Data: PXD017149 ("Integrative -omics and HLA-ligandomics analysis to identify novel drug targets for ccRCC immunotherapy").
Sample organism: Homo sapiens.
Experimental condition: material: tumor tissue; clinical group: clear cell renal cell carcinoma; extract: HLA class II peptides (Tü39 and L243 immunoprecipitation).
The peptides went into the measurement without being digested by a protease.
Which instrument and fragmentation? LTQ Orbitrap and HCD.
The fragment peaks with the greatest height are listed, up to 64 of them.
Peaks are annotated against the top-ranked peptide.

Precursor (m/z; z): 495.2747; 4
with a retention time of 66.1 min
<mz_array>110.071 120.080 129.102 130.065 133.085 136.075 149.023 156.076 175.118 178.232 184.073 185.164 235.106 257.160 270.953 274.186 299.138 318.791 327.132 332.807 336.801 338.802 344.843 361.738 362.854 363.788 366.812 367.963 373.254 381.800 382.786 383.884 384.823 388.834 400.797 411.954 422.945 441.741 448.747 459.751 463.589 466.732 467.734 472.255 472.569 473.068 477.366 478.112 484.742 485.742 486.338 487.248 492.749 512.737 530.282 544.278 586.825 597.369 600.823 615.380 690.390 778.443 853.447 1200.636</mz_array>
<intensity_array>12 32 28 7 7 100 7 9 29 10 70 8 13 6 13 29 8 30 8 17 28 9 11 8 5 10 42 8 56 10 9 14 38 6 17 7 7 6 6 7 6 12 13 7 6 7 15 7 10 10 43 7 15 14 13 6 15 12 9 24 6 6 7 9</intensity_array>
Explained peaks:
- y1 +R, 175.12
- y2 +V, 274.19
- y3 +V, 373.25
- y4 +L, 486.34
- y5 +E, 615.38
- y6 +Y, 778.44
- b5, 690.39
- b6 +Y, 853.45
- b8++ +YA, 544.28
- b9 +L, 1200.64
- b9++, 600.82
- y2-NH3, 257.16
- y5-H2O, 597.37
- imm. Y, 136.08
Possible identities:
1) IREKYYYALYELVVR, very high, 99%
Monoisotopic mass: 1977.0724 Da | Mass error: -1.4 ppm | Share of listed intensity explained: 33% | Backbone bonds with an ion: 9 of 14 | Protein: Laminin subunit beta-2 (LAMB2, P55268) | Protein's organism: Homo sapiens | Residues whose order the peaks leave open: I1-Y5, Y7-A8